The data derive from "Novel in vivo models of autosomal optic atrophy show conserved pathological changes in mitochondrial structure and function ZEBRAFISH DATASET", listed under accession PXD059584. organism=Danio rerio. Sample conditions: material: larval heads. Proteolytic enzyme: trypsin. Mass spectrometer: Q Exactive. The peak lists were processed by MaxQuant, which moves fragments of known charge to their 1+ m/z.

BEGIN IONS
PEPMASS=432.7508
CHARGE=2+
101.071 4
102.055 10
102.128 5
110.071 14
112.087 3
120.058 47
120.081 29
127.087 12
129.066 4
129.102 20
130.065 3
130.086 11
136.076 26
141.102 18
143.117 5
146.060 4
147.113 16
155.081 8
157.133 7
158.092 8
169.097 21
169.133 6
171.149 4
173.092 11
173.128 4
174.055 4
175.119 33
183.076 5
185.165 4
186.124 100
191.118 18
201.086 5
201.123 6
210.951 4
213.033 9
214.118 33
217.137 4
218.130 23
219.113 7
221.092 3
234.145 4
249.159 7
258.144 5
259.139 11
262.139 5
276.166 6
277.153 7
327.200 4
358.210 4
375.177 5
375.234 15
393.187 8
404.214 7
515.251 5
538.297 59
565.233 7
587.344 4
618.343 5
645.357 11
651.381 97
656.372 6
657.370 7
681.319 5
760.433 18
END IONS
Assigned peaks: {"175.119": "y1+ +R", "276.166": "y2+ +T", "375.234": "y3+ +V", "538.297": "y4+ +Y", "651.381": "y5+ +I", "214.118": "b2+ +NV", "327.200": "b3+ +I", "158.092": "y1-NH3+", "259.139": "y2-NH3+", "358.210": "y3-NH3+", "186.124": "a2+", "173.128": "internal-VT-CO", "201.123": "internal-VT", "249.159": "internal-IY-CO", "277.153": "internal-IY", "112.087": "imm(R-NH3)", "136.076": "imm(Y)"}
Proposed sequence: NVIYVTR - 95%
Modified residues: none
Formula: C39H65N11O11
Calculated mass: 863.4865 Da
Precursor error: +0.6 ppm
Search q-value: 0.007
Organism: Danio rerio
Residues whose order the peaks leave open: N1-V2